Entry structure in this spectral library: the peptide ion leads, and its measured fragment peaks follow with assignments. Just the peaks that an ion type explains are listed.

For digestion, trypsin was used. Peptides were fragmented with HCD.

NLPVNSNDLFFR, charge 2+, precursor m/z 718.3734
169.134: 0.78 int(PV-CO)
175.120: 0.14 y1
197.129: 0.34 int(PV)
200.140: 1.00 a2
228.134: 0.19 b2
311.173: 0.13 int(PVN)
322.187: 0.08 y2
325.189: 0.07 b3
469.257: 0.09 y3
582.345: 0.21 y4
596.288: 0.09 y10-NH3²⁺
604.806: 0.32 y10²⁺
697.370: 0.08 y5
811.409: 0.09 y6
898.439: 0.32 y7
994.469: 0.06 y8-H2O
995.466: 0.16 y8-NH3
1012.487: 0.99 y8
1111.557: 0.34 y9
1191.591: 0.11 y10-NH3
1208.611: 1.00 y10
How sure: almost certain